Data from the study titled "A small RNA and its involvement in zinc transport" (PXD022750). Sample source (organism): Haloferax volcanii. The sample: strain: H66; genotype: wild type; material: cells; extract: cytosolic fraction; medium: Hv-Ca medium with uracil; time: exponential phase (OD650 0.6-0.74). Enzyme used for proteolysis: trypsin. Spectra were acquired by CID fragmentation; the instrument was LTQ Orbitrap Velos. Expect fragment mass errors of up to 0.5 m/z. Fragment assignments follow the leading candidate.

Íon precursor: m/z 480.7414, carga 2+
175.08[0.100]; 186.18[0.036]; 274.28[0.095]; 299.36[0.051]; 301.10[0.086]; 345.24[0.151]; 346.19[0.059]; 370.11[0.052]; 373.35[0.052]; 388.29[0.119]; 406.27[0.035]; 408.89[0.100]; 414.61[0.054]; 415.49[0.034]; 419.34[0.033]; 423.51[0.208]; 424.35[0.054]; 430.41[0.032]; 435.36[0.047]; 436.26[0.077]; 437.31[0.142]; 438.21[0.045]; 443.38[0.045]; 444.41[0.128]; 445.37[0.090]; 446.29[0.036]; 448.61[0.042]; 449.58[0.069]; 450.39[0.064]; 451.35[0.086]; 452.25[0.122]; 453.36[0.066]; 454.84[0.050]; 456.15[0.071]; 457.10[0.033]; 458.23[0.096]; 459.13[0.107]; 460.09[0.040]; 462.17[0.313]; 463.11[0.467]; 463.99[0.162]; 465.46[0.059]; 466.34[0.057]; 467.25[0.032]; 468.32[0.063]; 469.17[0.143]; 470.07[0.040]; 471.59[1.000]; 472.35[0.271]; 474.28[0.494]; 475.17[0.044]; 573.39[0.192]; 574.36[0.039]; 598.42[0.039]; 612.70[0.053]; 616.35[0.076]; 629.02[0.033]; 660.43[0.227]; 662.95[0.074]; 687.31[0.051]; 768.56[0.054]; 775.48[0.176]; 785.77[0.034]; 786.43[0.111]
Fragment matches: 175.08 is y1+ +R, 274.28 is y2+ +V, 345.24 is y3+ +A, 474.28 is y4+ +E, 573.39 is y5+ +V, 660.43 is y6+ +S, 775.48 is y7+ +D, 452.25 is y9++ +GA, 186.18 is b3+ +GGA, 301.10 is b4+ +D, 616.35 is b7+ +SVE, 687.31 is b8+ +A, 786.43 is b9+ +V, 370.11 is b5-H2O+, 469.17 is b6-H2O+, 388.29 is b5+ or y7++, 471.59 is precursor-H2O++, 470.07 is b6-H2O+ isotope, 475.17 is y4+ isotope, 574.36 is y5+ isotope
ID: GGADSVEAVR (99%)
Formula: C38H65N13O16 | Monoisotopic mass: 959.4672 Da | Cleavages seen: 8 of 9 | Residues the ladder does not order: G2-A3